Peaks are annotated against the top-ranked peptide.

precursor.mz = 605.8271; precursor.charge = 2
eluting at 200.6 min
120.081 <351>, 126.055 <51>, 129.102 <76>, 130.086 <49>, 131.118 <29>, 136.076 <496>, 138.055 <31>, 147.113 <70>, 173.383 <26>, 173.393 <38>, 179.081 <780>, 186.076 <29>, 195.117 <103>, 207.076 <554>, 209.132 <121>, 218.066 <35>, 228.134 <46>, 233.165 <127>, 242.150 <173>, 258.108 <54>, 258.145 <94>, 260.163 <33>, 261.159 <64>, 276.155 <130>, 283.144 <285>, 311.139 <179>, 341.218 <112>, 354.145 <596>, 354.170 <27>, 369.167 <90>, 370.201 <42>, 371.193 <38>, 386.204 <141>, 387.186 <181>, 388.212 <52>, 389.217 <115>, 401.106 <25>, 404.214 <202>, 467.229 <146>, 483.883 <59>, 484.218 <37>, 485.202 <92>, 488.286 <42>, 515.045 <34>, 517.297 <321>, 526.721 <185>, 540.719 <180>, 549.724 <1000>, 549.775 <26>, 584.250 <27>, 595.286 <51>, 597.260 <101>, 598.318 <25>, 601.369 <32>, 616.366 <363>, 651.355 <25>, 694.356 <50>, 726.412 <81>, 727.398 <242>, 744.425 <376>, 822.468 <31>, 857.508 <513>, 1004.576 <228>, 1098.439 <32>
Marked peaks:
| m/z | ion |
|---|---|
| 179.081 | a1+ |
| 354.145 | b2+ |
| 207.076 | b1+ |
| 857.508 | y7+ |
| 136.076 | immonium Y |
| 744.425 | y6+ |
| 616.366 | y5+ |
| 120.081 | immonium F |
| 517.297 | y4+ |
| 727.398 | y6-NH3+ |
| 1004.576 | y8+ |
| 404.214 | y3+ |
| 387.186 | y3-NH3+ |
| 242.150 | LQ internal |
| 467.229 | b3+ |
| 386.204 | y3-H2O+ |
| 276.155 | y2+ |
| 233.165 | FL-CO internal |
| 389.217 | FLQ internal |
| 341.218 | LQV internal |
| 258.145 | y2-H2O+ |
| 726.412 | y6-H2O+ |
| 129.102 | y1-H2O+ |
| 147.113 | y1+ |
| 261.159 | FL internal |
| 258.108 | QE internal |
| 595.286 | b4+ |
| 694.356 | b5+ |
| 130.086 | y1-NH3+ |
| 228.134 | QV internal |
| 488.286 | FLQV internal |
| 371.193 | LQE internal |
Ranking:
* [Carbamyl]-YFLQVLQEK | 0.90
Modifications: carbamylation on the N-terminus
Formula: C57H87N13O16
Calculated monoisotopic mass: 1209.6394 Da
Explained intensity: 69%
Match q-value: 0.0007
Precursor neutral mass: 1209.640 Da

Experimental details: Digestion of the proteins employed trypsin. Mass spectrometer Orbitrap Fusion, fragmentation HCD.